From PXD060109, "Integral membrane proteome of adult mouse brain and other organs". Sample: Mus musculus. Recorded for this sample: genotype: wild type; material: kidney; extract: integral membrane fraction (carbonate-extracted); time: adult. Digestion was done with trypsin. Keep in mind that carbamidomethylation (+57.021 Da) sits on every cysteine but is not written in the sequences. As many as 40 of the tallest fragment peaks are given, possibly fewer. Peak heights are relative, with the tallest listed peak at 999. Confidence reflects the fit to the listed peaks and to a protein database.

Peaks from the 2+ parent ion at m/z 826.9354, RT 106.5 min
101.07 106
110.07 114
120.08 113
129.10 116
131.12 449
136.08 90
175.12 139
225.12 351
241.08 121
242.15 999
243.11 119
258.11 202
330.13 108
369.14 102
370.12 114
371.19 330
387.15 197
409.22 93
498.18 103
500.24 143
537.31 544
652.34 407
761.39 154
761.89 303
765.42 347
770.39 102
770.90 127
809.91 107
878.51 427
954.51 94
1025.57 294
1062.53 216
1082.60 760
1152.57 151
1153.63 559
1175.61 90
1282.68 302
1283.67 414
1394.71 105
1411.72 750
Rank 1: IQEEAGFLIDSFRK
Estimated probability: 99%
Molecular formula: C75H117N19O23
Mass error: -0.4 ppm
Bonds covered: 10 of 13
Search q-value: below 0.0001
Order not fixed by the main ion series: S11-K14
Peak labels: 537.31 (y4), 652.34 (y5 +D), 765.42 (y6 +I), 878.51 (y7 +L), 1025.57 (y8 +F), 1082.60 (y9 +G), 1153.63 (y10 +A), 1282.68 (y11 +E), 1411.72 (y12 +E), 770.39 (y13++ +Q), 242.15 (b2 +IQ), 371.19 (b3 +E), 500.24 (b4 +E), 129.10 (y1-H2O), 1394.71 (y12-NH3), 761.39 (y13-H2O++), 761.89 (y13-NH3++), 225.12 (b2-NH3), 258.11 (internal QE), 330.13 (internal EEA), 369.14 (internal QEE-H2O), 387.15 (internal QEE), 101.07 (immonium Q), 120.08 (immonium F), 770.90 (y13++ isotope)